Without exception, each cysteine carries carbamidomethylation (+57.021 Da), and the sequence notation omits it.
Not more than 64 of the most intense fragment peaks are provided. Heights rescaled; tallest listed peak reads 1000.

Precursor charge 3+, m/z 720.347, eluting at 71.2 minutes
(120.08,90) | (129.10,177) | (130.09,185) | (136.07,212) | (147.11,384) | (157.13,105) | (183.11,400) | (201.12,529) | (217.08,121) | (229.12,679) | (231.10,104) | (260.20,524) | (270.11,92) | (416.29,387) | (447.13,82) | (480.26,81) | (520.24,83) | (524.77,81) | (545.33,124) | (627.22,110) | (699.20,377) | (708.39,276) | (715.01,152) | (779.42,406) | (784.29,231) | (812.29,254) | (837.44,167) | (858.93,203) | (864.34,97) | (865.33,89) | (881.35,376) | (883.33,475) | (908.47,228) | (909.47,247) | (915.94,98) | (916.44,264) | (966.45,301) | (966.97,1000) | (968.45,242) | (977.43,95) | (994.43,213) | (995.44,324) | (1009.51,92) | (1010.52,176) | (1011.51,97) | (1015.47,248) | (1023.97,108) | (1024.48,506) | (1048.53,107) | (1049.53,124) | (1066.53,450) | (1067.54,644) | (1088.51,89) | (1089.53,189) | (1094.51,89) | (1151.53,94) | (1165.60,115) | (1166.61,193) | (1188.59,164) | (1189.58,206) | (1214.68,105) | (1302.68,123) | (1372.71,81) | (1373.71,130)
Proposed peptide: LDTDDDLAIVGTEAYEGVIK with a sodium ion in place of a proton (+21.982 Da); the site is not settled (confidence 0.90)
Species: Methanococcus maripaludis
Fragment assignments:
  229.12 b(2)
  201.12 a(2)
  260.20 y(2)
  1066.53 y(10)
  779.42 y(7)
  416.29 y(4)
  147.11 y(1)
  881.35 b(8)
  708.39 y(6)
  909.47 y(8) M+1
  908.47 y(8)
  994.43 b(9)
  136.07 Imm-Y
  130.09 y(1)-NH3
  129.10 y(1)-H2O
  545.33 y(5)
  1049.53 y(10)-H2O M+1
  1165.60 y(11)
  1048.53 y(10)-H2O
  1009.51 y(9)
  524.77 y(10)-H2O++

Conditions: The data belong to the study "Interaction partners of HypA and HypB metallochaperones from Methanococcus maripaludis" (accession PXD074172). The material is from Methanococcus maripaludis. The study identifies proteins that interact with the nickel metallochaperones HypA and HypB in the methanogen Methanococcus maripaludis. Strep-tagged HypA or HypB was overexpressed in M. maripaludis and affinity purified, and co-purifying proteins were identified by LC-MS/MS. The sample: material: Strep-Tactin affinity-purified protein complexes. Enzymatic digestion was performed using trypsin. MS used: Orbitrap Fusion Lumos.